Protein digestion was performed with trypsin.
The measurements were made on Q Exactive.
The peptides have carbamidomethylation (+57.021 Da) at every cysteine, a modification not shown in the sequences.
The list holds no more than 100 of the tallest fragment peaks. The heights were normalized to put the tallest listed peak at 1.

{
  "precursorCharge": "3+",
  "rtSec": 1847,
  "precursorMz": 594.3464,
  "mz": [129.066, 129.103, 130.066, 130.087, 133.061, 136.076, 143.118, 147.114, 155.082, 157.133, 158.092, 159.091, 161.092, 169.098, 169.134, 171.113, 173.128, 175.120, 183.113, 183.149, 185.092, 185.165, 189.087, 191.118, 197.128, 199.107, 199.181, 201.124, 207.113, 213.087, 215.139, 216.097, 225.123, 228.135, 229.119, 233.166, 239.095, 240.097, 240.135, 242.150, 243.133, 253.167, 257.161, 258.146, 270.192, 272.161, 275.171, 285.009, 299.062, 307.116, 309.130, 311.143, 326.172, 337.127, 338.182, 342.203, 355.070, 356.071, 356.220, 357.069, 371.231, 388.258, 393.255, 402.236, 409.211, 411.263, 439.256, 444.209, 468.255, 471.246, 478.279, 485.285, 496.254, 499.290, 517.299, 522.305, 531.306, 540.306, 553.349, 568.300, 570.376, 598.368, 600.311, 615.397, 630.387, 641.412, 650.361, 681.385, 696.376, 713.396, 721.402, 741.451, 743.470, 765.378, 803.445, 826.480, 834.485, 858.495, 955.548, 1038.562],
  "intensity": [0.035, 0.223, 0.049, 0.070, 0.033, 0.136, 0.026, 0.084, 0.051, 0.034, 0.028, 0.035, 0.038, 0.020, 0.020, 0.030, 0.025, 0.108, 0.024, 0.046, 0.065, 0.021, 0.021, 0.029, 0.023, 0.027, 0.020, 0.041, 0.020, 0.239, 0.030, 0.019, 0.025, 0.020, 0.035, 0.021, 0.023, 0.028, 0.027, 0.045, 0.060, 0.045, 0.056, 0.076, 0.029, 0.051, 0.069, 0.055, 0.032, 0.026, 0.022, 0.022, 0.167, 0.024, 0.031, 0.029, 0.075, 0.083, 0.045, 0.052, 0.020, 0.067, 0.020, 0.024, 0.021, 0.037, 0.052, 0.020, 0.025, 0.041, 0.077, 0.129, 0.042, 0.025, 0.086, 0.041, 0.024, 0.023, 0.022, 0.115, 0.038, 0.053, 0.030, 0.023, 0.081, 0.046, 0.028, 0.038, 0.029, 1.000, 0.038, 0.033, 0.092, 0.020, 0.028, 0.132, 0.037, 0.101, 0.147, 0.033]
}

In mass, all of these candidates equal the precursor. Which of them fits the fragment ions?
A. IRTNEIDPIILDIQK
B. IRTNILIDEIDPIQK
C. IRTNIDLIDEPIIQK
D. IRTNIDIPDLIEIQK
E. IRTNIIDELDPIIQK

Pick D, IRTNIDIPDLIEIQK. Per candidate, the matched b and y ions number 6 for A, 7 for B, 11 for C, 15 for D and 10 for E.

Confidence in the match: 0.99
Annotated peaks:
y1+	147.114
y2+	275.171
y3+	388.258
y4+	517.299
y5+	630.387
y6+	743.470
y7+	858.495
y8+	955.548
y8++	478.279
b2+	270.192
b4+	485.285
b5+	598.368
b6+	713.396
b7+	826.480
b9+	1038.562
y1-H2O+	129.103
y1-NH3+	130.087
y2-H2O+	257.161
y2-NH3+	258.146
y3-NH3+	371.231
y4-H2O+	499.290
b2-NH3+	253.167
b4-NH3+	468.255
b6-NH3+	696.376
a5+	570.376
internal PD-CO	185.092
internal ID-CO	201.124
internal PD	213.087
internal IE-CO	215.139
internal TN	216.097
internal IE-H2O	225.123
internal NI	228.135
internal ID	229.119
internal IQ	242.150
internal IE	243.133
internal DIP	326.172
internal IDI	342.203
internal LIE	356.220
internal IDIP	439.256
internal TNID	444.209
internal DLIE	471.246
internal PDLIE	568.300
internal PDLIEI	681.385